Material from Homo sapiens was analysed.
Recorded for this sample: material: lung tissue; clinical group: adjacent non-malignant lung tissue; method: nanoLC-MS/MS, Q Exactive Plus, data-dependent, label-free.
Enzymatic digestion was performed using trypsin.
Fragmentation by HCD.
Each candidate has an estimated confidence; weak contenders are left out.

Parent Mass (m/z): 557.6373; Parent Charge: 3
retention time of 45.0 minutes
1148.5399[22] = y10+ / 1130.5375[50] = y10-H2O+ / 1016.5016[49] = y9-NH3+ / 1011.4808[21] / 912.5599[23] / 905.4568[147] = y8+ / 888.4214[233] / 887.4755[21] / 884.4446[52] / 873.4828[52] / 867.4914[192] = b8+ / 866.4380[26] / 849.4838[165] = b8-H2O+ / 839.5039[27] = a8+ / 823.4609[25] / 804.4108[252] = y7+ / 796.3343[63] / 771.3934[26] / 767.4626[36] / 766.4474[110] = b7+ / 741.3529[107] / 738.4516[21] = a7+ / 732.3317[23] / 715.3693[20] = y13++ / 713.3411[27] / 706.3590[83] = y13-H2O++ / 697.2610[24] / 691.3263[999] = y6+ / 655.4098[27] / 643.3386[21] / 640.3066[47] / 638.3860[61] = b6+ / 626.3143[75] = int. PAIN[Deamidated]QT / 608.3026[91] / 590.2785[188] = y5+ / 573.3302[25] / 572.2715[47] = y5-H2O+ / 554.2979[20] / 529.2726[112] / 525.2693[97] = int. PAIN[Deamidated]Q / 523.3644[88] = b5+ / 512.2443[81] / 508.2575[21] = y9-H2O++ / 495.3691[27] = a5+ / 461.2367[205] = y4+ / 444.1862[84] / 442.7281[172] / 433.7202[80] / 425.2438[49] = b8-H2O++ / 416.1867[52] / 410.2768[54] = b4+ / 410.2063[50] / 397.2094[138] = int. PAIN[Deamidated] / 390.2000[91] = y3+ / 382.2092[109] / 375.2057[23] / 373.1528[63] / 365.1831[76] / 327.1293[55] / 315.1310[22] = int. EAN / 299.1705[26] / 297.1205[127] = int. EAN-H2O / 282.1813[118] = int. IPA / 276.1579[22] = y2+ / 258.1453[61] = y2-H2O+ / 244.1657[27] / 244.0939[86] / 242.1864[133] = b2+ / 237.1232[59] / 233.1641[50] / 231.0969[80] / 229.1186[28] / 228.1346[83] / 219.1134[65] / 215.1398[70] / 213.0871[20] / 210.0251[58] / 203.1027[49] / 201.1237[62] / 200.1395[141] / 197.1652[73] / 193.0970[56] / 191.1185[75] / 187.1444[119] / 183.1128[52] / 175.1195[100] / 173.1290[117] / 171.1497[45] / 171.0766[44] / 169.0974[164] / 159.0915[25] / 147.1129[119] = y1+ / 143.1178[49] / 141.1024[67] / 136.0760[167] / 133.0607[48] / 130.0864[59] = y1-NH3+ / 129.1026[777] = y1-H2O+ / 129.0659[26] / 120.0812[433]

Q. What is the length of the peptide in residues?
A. The peptide is 15 residues long.

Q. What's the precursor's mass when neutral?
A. 1669.890 Da, which is the difference m/z − 1.00728 multiplied by 3.

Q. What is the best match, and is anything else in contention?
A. {"KIPAIN[Deamidated]QTITEANEK": 0.98}

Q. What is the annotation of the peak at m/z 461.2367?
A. The peak at m/z 461.2367 is assigned to y4+, which represents the last 4 residues (ANEK), charge 1+.

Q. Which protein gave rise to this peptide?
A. Laminin subunit gamma-1 (LAMC1, P11047), residues 1390 to 1404.

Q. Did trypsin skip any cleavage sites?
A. Yes, 1: after K1.